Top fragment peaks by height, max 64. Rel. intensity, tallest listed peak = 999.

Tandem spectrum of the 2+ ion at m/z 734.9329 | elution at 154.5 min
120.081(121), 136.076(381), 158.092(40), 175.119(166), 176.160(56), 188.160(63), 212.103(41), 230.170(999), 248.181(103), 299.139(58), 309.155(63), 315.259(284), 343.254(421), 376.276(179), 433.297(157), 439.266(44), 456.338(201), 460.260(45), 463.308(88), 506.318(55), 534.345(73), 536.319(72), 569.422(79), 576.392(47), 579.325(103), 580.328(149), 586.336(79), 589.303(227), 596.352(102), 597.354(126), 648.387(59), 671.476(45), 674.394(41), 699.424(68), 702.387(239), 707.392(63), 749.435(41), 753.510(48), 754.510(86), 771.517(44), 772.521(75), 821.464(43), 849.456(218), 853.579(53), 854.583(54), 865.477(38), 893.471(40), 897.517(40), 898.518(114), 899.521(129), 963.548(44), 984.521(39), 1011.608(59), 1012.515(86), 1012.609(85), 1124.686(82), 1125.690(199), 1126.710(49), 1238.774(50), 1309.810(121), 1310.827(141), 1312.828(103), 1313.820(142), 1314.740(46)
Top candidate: [TMT6plex]-LYSNWLSK[TMT6plex] [99%]
Modifications: a TMT 6/10/11-plex tag on the N-terminus and a TMT 6/10/11-plex tag on K8; Intensity explained: 36%; Backbone bonds with an ion: 6 of 7; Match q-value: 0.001; Organism: Homo sapiens; Neutral mass: 1467.851 Da
What each peak is: imm(Y) at 136.076 | whole tag at 230.170 | a1 at 315.259 | b1 at 343.254 | y1 at 376.276 | y2 at 463.308 | b2 at 506.318 | y3 at 576.392 | b4 at 707.392 | a5 at 865.477 | b5 at 893.471 | y6 at 963.548

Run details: The origin of the sample is Homo sapiens. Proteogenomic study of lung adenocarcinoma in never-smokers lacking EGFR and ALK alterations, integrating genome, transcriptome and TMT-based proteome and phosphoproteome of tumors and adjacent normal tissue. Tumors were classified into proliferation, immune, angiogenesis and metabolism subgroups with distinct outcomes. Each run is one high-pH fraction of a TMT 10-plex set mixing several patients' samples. Recorded for this sample: material: lung tissue; clinical group: never-smoker lung adenocarcinoma without EGFR or ALK alteration; extract: tryptic peptides, high-pH reversed-phase fraction, global proteome; fraction: 5. The protein sample was treated with trypsin for digestion. Tandem mass spectra were obtained on Q Exactive by means of HCD fragmentation.